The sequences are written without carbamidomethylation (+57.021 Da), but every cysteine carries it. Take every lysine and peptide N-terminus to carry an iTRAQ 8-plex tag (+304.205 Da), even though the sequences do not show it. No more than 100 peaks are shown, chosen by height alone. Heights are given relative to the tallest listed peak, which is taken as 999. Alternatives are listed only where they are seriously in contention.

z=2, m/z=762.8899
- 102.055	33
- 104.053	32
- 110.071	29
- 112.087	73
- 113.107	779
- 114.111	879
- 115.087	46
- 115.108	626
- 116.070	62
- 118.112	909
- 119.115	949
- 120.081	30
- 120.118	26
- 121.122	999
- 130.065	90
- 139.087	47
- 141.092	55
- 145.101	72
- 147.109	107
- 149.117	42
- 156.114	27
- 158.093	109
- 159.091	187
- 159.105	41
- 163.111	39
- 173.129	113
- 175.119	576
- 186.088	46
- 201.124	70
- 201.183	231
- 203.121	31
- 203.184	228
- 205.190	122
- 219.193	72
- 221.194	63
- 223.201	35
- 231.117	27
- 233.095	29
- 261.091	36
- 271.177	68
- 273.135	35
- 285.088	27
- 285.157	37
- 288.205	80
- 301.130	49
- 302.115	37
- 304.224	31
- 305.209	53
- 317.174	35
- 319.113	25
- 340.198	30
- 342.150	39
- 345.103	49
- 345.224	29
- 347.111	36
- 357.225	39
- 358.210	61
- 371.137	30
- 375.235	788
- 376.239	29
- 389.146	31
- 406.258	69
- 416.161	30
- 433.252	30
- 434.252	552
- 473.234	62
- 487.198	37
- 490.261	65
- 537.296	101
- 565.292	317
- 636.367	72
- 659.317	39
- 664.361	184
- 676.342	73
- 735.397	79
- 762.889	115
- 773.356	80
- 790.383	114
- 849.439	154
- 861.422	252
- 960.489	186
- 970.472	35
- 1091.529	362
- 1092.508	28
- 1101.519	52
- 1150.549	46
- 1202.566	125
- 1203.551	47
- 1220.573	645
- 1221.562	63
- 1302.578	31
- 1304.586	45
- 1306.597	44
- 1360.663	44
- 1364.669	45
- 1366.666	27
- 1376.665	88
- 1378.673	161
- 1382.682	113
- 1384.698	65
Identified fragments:
- y1, 175.12
- y2, 288.21
- y3, 375.24
- y4, 490.26
- y5, 676.34
- y6, 790.38
- y7, 861.42
- y8, 960.49
- y9, 1091.53
- b1, 434.25
- b2, 565.29
- b3, 664.36
- b4, 735.40
- b5, 849.44
- b7, 1150.55
- y1-NH3, 158.09
- y2-NH3, 271.18
- y3-H2O, 357.23
- y3-NH3, 358.21
- y4-NH3, 473.23
- y5-NH3, 659.32
- y6-NH3, 773.36
- a1, 406.26
- a2, 537.30
- a3, 636.37
- parent^2, 762.89
- internal SL-CO, 173.13
- internal AN, 186.09
- internal SL, 201.12
- internal MV-CO, 203.12
- internal MV, 231.12
- internal NW-CO, 273.14
- internal VAN, 285.16
- internal NW, 301.13
- internal WD, 302.12
- internal WDS-H2O, 371.14
- internal WDS, 389.15
- immonium E, 102.06
- immonium M, 104.05
- immonium R-NH3, 112.09
- immonium W, 159.09
- whole tag, 305.21
- tag reporter, 113.11
- tag reporter, 114.11
- tag reporter, 115.11
- tag reporter, 118.11
- tag reporter, 119.12
- tag reporter, 120.12
- tag reporter, 121.12
- y3 13C, 376.24
Sequence: EMVANWDSLR, probability 0.99
Modified residues: only the fixed ones; Elemental formula: C59[13C]7H105N18[15N]O20S; Calculated mass: 1523.7709 Da; Error: -3.7 ppm

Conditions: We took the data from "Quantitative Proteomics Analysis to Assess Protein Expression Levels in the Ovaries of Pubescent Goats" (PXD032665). This one is from Capra hircus. Sample details: strain: Anhui white goat; material: ovary; itraq mix: prepubertal and pubertal ovaries. Proteolysis: trypsin. Which instrument? Q Exactive HF.